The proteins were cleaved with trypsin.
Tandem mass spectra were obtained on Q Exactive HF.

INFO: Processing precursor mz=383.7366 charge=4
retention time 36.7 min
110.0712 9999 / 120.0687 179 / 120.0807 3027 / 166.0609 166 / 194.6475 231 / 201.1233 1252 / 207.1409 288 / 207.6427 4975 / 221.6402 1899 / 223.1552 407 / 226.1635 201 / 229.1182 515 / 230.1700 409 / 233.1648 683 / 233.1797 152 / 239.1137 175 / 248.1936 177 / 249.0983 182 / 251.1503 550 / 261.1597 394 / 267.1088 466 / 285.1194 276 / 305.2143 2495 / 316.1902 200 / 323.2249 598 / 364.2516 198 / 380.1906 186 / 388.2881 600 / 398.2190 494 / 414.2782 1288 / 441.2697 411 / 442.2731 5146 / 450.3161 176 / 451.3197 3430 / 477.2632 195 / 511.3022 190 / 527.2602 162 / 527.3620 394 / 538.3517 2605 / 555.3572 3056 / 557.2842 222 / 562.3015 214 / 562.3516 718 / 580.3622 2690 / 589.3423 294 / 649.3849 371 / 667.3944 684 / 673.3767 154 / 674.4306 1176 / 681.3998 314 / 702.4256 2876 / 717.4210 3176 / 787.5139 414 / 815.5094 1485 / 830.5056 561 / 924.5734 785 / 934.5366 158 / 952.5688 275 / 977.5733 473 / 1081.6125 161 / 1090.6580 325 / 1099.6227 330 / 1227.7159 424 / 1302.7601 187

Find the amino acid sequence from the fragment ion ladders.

The precursor's neutral mass is 1530.917 Da, given m/z 383.7366 and charge 4+.

y ladder as read from the C-terminus, with water plus a proton (19.018) as the base:
y1 451.3197: +432.3019 = K(+304.21)
y2 580.3622: +129.0425 = E
y3 717.4210: +137.0588 = H
y4 830.5056: +113.0846 = L/I
y5 977.5733: +147.0677 = F
y6 1090.6580: +113.0847 = L/I
From the final y ion to the whole peptide (MH+): 441.27 = H with the terminal +304.21

b ladder, starting at 1.007 for a proton, read from the N-terminus:
b1 442.2731: +441.2658 = H with the terminal +304.21
b2 555.3572: +113.0841 = L/I
b3 702.4256: +147.0684 = F
b4 815.5094: +113.0838 = L/I
b5 952.5688: +137.0594 = H
b6 1081.6125: +129.0437 = E
MH+ less water exceeds the last b ion by 432.30, corresponding to K(+304.21)

We match the spectrum to [+304.2071]-HLFLHEK[+304.2071], calculated mass 1530.917 Da. The masses do not tell L from I, so that choice is not read from the ladders.

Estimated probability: 99%
Ion assignments: 110.0712 [imm H], 120.0807 [imm F], 221.6402 [b1^2], 223.1552 [LH-CO internal], 226.1635 [y1^2], 233.1648 [LF-CO internal], 239.1137 [HE-CO internal], 249.0983 [HE-H2O internal], 251.1503 [LH internal], 261.1597 [LF internal], 267.1088 [HE internal], 305.2143 [tag ion], 380.1906 [LHE internal], 398.2190 [FLH internal], 414.2782 [a1], 442.2731 [b1], 451.3197 [y1], 511.3022 [LFLH internal], 527.2602 [FLHE internal], 527.3620 [a2], 555.3572 [b2], 562.3516 [y2-H2O], 580.3622 [y2], 674.4306 [a3], 702.4256 [b3], 717.4210 [y3], 787.5139 [a4], 815.5094 [b4], 830.5056 [y4], 924.5734 [a5], 952.5688 [b5], 977.5733 [y5], 1081.6125 [b6], 1090.6580 [y6]